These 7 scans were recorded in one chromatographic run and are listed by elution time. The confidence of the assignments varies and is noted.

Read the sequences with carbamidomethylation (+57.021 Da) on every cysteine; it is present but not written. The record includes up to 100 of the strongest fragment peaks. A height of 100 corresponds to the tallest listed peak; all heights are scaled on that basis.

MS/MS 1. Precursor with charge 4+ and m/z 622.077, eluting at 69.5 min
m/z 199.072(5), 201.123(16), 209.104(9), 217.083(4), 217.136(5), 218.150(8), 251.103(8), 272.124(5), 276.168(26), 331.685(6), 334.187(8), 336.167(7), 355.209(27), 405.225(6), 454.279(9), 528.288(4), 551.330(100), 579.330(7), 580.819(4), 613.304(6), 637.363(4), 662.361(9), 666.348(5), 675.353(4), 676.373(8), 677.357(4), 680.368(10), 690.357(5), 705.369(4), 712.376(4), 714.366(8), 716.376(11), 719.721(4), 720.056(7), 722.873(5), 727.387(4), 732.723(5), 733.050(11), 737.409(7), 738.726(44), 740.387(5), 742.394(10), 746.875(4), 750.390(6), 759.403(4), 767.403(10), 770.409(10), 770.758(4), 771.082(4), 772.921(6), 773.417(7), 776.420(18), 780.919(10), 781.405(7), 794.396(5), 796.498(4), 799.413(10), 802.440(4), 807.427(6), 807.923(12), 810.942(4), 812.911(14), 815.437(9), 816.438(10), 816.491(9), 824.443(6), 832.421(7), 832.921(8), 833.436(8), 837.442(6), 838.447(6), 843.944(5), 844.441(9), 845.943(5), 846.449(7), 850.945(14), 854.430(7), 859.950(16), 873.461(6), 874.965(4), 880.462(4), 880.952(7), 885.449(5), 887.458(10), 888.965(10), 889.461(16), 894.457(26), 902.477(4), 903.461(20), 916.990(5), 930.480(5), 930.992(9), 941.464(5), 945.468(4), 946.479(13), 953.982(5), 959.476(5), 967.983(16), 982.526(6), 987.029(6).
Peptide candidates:
  (carb)-DLGQRVSFLTRDLSSSEPVHAK (99%)
What each peak is: y5+ (551.330), y20+++ (738.726), y3+ (355.209), y5++ (276.168), b16-H2O++ (894.457), b16++ (903.461), y21+++ (776.420), b15++ (859.950), y2-NH3+ (201.123), b17++ (967.983), b15-H2O++ (850.945), b8+ (946.479), b14-NH3++ (807.923), b12++ (716.376), y6+ (680.368), y16++ (887.458), y14++ (770.409), b7+ (799.413), b14++ (816.438), y7+ (767.403), y6-H2O+ (662.361), y15++ isotope (844.441), HA internal (209.104), y4+ (454.279), y2+ (218.150), PVH internal (334.187), b7-H2O+ (781.405), b13++ isotope (773.417), y8+ (854.430), y19+++ isotope (720.056), b14-H2O++ (807.427), b5+ (613.304), y7-NH3+ (750.390), PVHA internal (405.225), b13++ (772.921), y6-H2O++ (331.685), SE-H2O internal (199.072), b17-NH3++ (959.476), y15++ (843.944), y9+ (941.464), b2+ (272.124), SE internal (217.083), b6+ (712.376), y19+++ (719.721)

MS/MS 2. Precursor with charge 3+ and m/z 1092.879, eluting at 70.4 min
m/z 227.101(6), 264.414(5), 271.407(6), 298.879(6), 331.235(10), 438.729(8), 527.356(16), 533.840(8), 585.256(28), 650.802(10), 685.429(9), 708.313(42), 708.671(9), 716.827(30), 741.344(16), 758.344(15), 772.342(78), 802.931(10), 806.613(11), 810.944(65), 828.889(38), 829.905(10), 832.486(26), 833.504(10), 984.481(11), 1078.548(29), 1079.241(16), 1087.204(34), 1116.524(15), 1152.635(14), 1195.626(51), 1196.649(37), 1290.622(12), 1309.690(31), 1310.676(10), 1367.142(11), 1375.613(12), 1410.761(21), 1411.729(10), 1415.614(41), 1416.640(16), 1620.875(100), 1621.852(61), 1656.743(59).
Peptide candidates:
  (carb)-GERHFAESETLDQLPLTNPEHFGTPVIAK (90%)
What each peak is: y15+ (1620.875), b13++ (772.342), y15++ (810.944), b14+ (1656.743), y11+ (1195.626), b12++ (708.313), b12+ (1415.614), b14++ (828.889), precursor-NH3+++ (1087.204), y12+ (1309.690), b10-H2O++ (585.256), y8+ (832.486), y13+ (1410.761), b6+ (741.344), y5+ (527.356), b24-NH3++ (1367.142), b17++ (984.481), y3+ (331.235), b11++ (650.802), y7+ (685.429), PE internal (227.101)

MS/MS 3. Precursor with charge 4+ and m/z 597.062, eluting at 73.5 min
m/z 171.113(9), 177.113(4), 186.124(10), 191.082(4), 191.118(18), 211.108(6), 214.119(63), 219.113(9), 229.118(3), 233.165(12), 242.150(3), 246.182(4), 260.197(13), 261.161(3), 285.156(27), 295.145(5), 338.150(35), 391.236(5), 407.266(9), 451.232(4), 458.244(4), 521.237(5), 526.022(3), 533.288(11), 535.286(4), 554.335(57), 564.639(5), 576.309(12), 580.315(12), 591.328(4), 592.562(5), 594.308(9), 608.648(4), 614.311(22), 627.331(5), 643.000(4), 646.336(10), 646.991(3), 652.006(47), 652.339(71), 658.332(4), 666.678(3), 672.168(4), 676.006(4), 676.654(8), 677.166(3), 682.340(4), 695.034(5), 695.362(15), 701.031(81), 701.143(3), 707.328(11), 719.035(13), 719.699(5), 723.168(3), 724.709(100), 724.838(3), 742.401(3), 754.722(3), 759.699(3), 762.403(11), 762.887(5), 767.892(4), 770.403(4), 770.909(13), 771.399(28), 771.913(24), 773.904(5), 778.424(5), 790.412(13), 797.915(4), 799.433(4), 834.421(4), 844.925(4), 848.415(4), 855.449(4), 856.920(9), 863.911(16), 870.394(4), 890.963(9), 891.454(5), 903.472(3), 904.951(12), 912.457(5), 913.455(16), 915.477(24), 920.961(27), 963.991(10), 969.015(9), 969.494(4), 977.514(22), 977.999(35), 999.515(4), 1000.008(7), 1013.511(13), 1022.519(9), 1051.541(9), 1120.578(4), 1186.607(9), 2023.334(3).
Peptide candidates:
  (carb)-GLAFLDELRQFHHSRGSPFK (99%)
What each peak is: y18+++ (724.709), y17+++ (701.031), y16+++ isotope (652.339), b2+ (214.119), y16+++ (652.006), b3+ (285.156), y15++ (920.961), y8+ (915.477), y15+++ (614.311), y16++ (977.514), y13-NH3++ (790.412), y19+++ (762.403), a2+ (186.124), b10+ (1186.607), y15-NH3++ (912.457), precursor-H2O++++ (592.562), y7+ (778.424), y3+ (391.236), y8++ (458.244), y5+ (535.286), b11-H2O++ (658.332), y17++++ (526.022), y12++ (742.401)

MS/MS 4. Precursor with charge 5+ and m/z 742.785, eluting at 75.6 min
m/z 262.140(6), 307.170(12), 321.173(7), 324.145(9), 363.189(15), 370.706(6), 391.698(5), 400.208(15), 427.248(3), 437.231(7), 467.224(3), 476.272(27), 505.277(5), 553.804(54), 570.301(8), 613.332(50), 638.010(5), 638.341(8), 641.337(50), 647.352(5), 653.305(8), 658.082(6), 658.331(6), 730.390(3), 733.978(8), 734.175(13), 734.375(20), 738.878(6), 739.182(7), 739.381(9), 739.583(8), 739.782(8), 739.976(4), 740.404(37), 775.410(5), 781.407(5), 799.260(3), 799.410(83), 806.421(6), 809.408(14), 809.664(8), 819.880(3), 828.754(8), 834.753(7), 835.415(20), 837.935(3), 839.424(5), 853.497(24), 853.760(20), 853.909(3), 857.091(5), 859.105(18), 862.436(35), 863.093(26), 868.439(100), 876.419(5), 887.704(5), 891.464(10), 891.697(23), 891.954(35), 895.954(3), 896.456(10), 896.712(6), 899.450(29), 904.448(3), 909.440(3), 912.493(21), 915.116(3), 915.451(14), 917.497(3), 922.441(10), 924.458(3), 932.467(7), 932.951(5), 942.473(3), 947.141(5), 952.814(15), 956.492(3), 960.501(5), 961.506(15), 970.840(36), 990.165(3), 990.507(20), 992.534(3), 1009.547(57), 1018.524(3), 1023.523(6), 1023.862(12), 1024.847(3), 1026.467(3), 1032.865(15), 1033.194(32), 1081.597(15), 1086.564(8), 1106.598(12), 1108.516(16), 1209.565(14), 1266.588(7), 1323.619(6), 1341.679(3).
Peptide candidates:
  ARDINAVLIDMERQGDVYRQGTTPPIWHLTDK isolated at M+1 (90%)
What each peak is: b23+++ (868.439), y6+ (799.410), y8+ (1009.547), y9++ (553.804), y5+ (613.332), b6+ (641.337), b7+ (740.404), b26+++ (970.840), b27+++ isotope (1033.194), b16++ (899.450), y4+ (476.272), b8+ (853.497), y7+ (912.493), y25+++ (990.507), y24+++ (952.814), b10+ (1081.597), y3+ (363.189), b27+++ (1032.865), y6++ (400.208), y23+++ isotope (915.451), y5++ (307.170), y9+ (1106.598), y26+++ isotope (1023.862), b19+++ (739.381), WH internal (324.145), b5+ (570.301), y16+++ isotope (638.341), precursor-NH3^5 (739.182), b6++ (321.173), IWH internal (437.231), b22+++ (834.753), y2+ (262.140), b7++ (370.706), y13-NH3++ (738.878), y26+++ (1023.523), y8++ (505.277), y16+++ (638.010), y6-H2O+ (781.407), y6-NH3++ (391.698), b8++ (427.248), y23+++ (915.116), HLTD internal (467.224), y8-NH3+ (992.534), b12+ (1341.679)

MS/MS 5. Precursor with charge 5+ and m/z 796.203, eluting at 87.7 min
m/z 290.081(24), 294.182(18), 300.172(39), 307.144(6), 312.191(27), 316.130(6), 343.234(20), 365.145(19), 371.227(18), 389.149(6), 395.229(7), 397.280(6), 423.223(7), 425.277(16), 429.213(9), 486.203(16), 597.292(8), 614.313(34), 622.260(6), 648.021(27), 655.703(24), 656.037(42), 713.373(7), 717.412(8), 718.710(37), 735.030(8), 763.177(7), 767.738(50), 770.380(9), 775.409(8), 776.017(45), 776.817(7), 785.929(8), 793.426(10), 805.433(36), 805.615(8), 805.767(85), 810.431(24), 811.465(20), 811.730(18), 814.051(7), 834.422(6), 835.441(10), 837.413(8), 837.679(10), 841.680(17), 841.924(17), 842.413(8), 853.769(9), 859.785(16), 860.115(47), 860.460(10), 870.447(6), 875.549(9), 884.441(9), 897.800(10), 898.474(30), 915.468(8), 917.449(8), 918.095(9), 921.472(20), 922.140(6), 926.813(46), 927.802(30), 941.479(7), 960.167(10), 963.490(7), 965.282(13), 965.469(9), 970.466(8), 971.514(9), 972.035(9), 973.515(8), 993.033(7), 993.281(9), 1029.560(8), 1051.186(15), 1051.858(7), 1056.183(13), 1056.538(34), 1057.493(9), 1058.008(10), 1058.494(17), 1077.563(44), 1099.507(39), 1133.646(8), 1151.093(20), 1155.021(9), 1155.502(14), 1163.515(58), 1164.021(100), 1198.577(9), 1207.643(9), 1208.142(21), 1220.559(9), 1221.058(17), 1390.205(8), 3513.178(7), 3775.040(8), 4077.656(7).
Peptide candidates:
  SLGIENPVCEVSN(deam)YLFPDCRVISGHQEALRFLQK (45%)
  SLGIENPVCEVSNYLFPDCRVISGHQEALRFLQK isolated at M+1 (40%)
The extra dalton could be deamidation or an isotope peak.
What each peak is for the first candidate: y20+++ isotope (805.767), y19+++ (767.738), y21+++ isotope (860.115), y18++ (1077.563), b10+ (1099.507), y18+++ (718.710), y20+++ (805.433), y26+++ (1056.538), b6+ (614.313), y16+++ (648.021), b8+ (810.431), y20++ isotope (1208.142), a4+ (343.234), y19++ (1151.093), b4+ (371.227), b28+++ (1058.494), PVCE internal (486.203), y21+++ (859.785), y24+++ (960.167), y7+ (875.549), y20++ (1207.643), y16++ (971.514), b11+ (1198.577), b6-NH3+ (597.292), b9+ (970.466), y23++ (1390.205), VCE internal (389.149)

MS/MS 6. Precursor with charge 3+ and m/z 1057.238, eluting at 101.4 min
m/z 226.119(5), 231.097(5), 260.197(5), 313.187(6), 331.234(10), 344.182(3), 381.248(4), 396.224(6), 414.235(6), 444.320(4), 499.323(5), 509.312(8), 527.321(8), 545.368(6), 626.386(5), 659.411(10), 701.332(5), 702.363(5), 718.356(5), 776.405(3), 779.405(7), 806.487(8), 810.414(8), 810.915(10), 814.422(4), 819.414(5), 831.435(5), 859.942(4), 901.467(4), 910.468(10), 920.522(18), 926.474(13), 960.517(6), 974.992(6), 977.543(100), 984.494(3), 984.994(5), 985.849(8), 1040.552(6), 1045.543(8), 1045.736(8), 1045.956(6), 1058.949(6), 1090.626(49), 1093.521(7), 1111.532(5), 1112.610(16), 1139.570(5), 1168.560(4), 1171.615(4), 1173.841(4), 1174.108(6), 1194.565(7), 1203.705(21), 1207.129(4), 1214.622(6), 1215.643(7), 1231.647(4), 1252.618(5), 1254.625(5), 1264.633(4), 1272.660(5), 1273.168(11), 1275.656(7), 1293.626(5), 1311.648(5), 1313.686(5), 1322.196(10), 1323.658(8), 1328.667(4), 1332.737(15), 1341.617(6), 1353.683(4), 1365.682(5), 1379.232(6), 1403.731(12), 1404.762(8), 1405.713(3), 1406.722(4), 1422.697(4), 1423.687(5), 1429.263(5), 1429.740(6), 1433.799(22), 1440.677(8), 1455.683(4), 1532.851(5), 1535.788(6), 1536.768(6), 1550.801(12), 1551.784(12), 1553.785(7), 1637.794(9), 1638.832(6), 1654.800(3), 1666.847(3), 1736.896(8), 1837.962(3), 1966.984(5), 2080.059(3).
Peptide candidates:
  LAQTLVDSGARYGAFSVTEILGNFNTLALK (99%)
What each peak is: y9+ (977.543), y10+ (1090.626), y13+ (1433.799), y11+ (1203.705), y8+ (920.522), b11+ (1112.610), y12+ (1332.737), b14+ (1403.731), b15+ (1550.801), y24++ isotope (1273.168), y25++ (1322.196), y3+ (331.234), b16-NH3++ (810.915), y6+ (659.411), b18-H2O++ (910.468), b16-H2O++ (810.414), b5-H2O+ (509.312), b5+ (527.321), b17+ (1736.896), y7+ (806.487), b12+ (1275.656), b20++ (1040.552), y5+ (545.368), b23-NH3++ (1174.108), b19-H2O++ (974.992), b3+ (313.187), y9-NH3+ (960.517), b4+ (414.235), b4-H2O+ (396.224), b6+ (626.386), b16++ (819.414), b14++ (702.363), y27++ (1429.263), y2+ (260.197), y24++ (1272.660), b19+ (1966.984), y25-NH3++ (1313.686), y14+ (1532.851), a5+ (499.323), TE internal (231.097), y4+ (444.320), b17-H2O++ (859.942), y22++ (1171.615), b18+ (1837.962), b20+ (2080.059), TEI internal (344.182)

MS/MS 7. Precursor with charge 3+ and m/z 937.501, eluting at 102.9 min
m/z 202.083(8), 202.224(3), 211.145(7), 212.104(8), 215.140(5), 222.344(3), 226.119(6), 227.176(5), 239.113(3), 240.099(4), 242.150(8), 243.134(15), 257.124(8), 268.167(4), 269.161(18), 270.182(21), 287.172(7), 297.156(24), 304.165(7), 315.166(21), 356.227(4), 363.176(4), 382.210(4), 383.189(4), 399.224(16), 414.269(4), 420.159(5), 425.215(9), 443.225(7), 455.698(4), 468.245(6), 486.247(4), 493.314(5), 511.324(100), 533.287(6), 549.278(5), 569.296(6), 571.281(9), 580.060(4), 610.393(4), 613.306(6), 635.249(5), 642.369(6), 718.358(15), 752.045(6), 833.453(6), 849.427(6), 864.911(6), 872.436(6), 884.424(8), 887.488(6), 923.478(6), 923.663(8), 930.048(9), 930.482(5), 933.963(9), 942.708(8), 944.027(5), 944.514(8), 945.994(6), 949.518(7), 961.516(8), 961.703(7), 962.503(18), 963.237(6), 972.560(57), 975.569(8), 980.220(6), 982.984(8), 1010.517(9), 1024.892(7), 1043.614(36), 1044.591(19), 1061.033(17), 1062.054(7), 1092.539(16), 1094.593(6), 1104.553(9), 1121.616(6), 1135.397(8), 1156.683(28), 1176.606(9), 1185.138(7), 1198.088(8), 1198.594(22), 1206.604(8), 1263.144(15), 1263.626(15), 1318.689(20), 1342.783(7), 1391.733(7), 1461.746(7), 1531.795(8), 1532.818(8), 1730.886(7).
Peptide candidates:
  (carb)-GTLQQFVDNFFQSVLAPGHAVPPAVK (90%)
What each peak is: y5+ (511.324), y10+ (972.560), y12+ (1156.683), b3-H2O+ (297.156), b3+ (315.166), b20-NH3++ (1092.539), b6+ (718.358), b4-H2O+ (425.215), b5+ (571.281), b2+ (202.083), y14+ (1342.783), b4+ (443.225), a3+ (287.172), APG internal (226.119), y6+ (610.393), y4+ (414.269), APGH internal (363.176), AVP internal (268.167)

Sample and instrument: Taxonomy: Homo sapiens. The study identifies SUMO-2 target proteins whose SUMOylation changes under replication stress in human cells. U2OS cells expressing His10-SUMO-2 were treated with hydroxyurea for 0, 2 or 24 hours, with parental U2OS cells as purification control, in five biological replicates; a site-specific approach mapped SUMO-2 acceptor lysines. Sample details: strain: U2OS; treatment: hydroxyurea; time: 24 h; extract: His10-SUMO-2 conjugate purification (denaturing). Proteins were subjected to digestion with trypsin. Note that fragmentation was by HCD.